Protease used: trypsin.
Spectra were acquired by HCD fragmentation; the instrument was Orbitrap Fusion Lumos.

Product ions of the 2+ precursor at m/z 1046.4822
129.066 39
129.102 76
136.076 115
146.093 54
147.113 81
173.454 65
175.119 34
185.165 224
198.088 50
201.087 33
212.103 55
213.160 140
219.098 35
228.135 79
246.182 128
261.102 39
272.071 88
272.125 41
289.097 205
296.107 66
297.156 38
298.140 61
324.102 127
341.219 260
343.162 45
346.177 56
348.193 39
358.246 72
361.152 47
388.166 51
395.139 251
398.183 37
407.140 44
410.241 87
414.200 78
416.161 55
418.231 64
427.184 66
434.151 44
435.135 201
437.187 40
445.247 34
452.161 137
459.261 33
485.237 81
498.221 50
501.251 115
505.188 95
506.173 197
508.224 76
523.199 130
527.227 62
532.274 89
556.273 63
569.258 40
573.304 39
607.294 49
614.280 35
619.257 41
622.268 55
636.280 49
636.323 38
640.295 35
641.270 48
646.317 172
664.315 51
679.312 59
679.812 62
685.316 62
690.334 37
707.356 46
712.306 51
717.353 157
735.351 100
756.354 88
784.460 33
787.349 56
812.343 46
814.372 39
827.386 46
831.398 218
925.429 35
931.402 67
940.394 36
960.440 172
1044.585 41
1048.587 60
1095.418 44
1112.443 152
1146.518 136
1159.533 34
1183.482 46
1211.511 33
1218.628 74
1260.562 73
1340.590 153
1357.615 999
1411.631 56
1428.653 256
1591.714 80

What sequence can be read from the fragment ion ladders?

The precursor's neutral mass is 2090.950 Da, given m/z 1046.4822 and charge 2+.

We read the y series from the C-terminus, starting from water plus a proton (19.018):
y1 147.113: +128.095 = K
y2 246.182: +99.069 = V
y4 418.231: +172.049 = a gap that could be D + G
y5 532.274: +114.043 = N
y6 646.317: +114.043 = N
y7 717.353: +71.036 = A
y8 831.398: +114.045 = N
y9 960.440: +129.042 = E
y10 1146.518: +186.078 = W
y11 1260.562: +114.044 = N
y12 1357.615: +97.053 = P
y13 1428.653: +71.038 = A
y14 1591.714: +163.061 = Y
MH+ - last y ion: 500.24 = residues not identified by this step

b ladder (N-terminus first), start = proton (1.007):
b2 213.160: +212.153 = a gap that could be L/I + V
b3 341.219: +128.059 = Q
b4 501.251: +160.032 = C(+57.02)
b5 664.315: +163.064 = Y
b6 735.351: +71.036 = A

Putting the steps together: <gap 212.153>QC[Carbamidomethyl]YAPNWENANN<gap 172.049>VK. This is not a full sequence.

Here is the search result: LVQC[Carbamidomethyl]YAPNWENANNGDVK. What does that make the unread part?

212.153: LV, 212.152 by calculation
172.049: GD, 172.048 by calculation
The whole peptide comes to 2090.948 Da, against 2090.950 measured.

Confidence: high
Assignments: {"129.102": "y1-H2O", "136.076": "immonium Y", "147.113": "y1", "185.165": "a2", "212.103": "int. PN", "213.160": "b2", "228.135": "int. VQ", "246.182": "y2", "261.102": "int. QC[Carbamidomethyl]-CO", "272.125": "int. GDV", "289.097": "int. QC[Carbamidomethyl]", "296.107": "int. C[Carbamidomethyl]Y-CO", "324.102": "int. C[Carbamidomethyl]Y", "341.219": "b3", "388.166": "int. VQC[Carbamidomethyl]", "395.139": "int. C[Carbamidomethyl]YA", "398.183": "int. PNW", "418.231": "y4", "452.161": "int. QC[Carbamidomethyl]Y", "501.251": "b4", "523.199": "int. QC[Carbamidomethyl]YA", "527.227": "int. PNWE", "532.274": "y5", "622.268": "y11-NH3++", "636.323": "a5", "641.270": "int. PNWEN", "646.317": "y6", "664.315": "b5", "679.312": "y12++", "679.812": "y12++ isotope", "707.356": "a6", "712.306": "int. PNWENA", "717.353": "y7", "735.351": "b6", "787.349": "y14-H2O++", "814.372": "y8-NH3", "831.398": "y8", "931.402": "y16-H2O++", "960.440": "y9", "1146.518": "y10", "1260.562": "y11", "1340.590": "y12-NH3", "1357.615": "y12", "1411.631": "y13-NH3", "1428.653": "y13", "1591.714": "y14"}